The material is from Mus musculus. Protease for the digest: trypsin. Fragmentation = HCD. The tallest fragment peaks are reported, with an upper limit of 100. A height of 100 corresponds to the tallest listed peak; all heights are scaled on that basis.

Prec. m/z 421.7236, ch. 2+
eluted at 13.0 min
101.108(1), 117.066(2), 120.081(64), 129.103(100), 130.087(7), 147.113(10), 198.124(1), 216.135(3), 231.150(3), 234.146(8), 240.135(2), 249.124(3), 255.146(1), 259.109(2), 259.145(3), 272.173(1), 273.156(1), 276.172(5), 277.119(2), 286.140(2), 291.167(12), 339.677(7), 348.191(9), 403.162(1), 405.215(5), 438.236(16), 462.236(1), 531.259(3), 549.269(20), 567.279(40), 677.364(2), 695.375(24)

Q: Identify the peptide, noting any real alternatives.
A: FKEFGSK
Match confidence: confident, 99%

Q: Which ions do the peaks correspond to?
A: K immonium at 101.108 | F immonium at 120.081 | y1-H2O at 129.103 | y1-NH3 at 130.087 | y1 at 147.113 | y2-H2O at 216.135 | y2 at 234.146 | internal EF-CO at 249.124 | internal EF-H2O at 259.109 | b2-NH3 at 259.145 | y3-H2O at 273.156 | b2 at 276.172 | internal EF at 277.119 | y3 at 291.167 | y6-NH3^2 at 339.677 | y6^2 at 348.191 | b3 at 405.215 | y4 at 438.236 | internal KEFG at 462.236 | y5-H2O at 549.269 | y5 at 567.279 | y6-H2O at 677.364 | y6 at 695.375

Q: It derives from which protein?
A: Fibrinogen alpha chain (Fga, E9PV24), residues 479 to 485 (other genes whose proteins hold it: 1).

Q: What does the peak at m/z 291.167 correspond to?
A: m/z 291.167 = y3; the last 3 residues (GSK), charge 1+.

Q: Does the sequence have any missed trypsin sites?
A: Missed cleavage count: 1; located after K2.

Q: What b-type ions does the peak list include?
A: b2 and b3.